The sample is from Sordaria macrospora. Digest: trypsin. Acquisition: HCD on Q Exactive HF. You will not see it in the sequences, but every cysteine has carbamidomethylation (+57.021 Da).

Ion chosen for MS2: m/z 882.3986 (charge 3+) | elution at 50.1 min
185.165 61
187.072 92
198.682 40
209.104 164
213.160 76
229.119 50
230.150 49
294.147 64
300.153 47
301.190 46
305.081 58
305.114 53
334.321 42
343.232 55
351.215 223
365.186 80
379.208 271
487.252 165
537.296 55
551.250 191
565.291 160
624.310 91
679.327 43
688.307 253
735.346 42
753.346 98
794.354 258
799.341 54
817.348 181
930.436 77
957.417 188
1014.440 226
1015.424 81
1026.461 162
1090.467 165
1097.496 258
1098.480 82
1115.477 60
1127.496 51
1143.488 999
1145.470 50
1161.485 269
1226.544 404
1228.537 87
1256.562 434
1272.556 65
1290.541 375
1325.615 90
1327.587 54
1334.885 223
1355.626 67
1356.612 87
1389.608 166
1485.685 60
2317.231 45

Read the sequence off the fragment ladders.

Neutral mass 2644.174 Da (precursor m/z 882.3986, 3+).

Beginning at water plus a proton (19.018), read the y ions from the C-terminus:
y2 294.147: +275.129 = a gap (could be F + Q, or K + M(+15.99), in either order)
y3 365.186: +71.039 = A
y 551.250: +186.064 = a gap (could be W, or A + D, or E + G, in either order)
y 688.307: +137.057 = H
y 817.348: +129.041 = E
y 930.436: +113.088 = L/I
y 1090.467: +160.031 = C(+57.02)
y 1161.485: +71.018 = A
y 1290.541: +129.056 = E
y 1389.608: +99.067 = V
Spacing between the final y ion and MH+: 1255.57 = a stretch that the mass alone does not identify

b-ion ladder, read starting at the N-terminus, from a single proton (1.007):
b 379.208: +378.201 = a stretch that the mass alone does not identify
b 565.291: +186.083 = W
b 679.327: +114.036 = N
b 794.354: +115.027 = D
b 957.417: +163.063 = Y
b 1014.440: +57.023 = G
b 1143.488: +129.048 = E
b 1256.562: +113.074 = L/I
b 1355.626: +99.064 = V

Combined: <gap 378.201>WNDYGELVEACLEH<gap 186.064>A<gap 275.129>. These steps give only the mass of each gap. I and L are not distinguished.

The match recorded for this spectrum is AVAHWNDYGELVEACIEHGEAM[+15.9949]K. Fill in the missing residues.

378.201 = AVAH (calculated 378.202)
186.064 = GE (calculated 186.064)
275.129 = M[+15.9949]K (calculated 275.130)
Calculated mass 2644.169 Da; observed 2644.174 Da.

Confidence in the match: 99%
Annotated peaks: y2+ 294.147, y3+ 365.186, y5+ 551.250, y6+ 688.307, y7+ 817.348, y8+ 930.436, y9+ 1090.467, y10+ 1161.485, y11+ 1290.541, y12+ 1389.608, b4+ 379.208, b5+ 565.291, b6+ 679.327, b7+ 794.354, b8+ 957.417, b9+ 1014.440, b10+ 1143.488, b11+ 1256.562, b12+ 1355.626, y2-CH4SO+ 230.150, y5-CH4SO+ 487.252, y6-CH4SO+ 624.310, y7-CH4SO+ 753.346, y7-H2O+ 799.341, y9-CH4SO+ 1026.461, y10-CH4SO+ 1097.496, y11-CH4SO+ 1226.544, y12-CH4SO+ 1325.615, y13-NH3+ 1485.685, a4+ 351.215, a5+ 537.296, int(LV-CO) 185.165, int(GE) 187.072, int(AH) 209.104, int(LV) 213.160, int(VE) 229.119, int(GEL) 300.153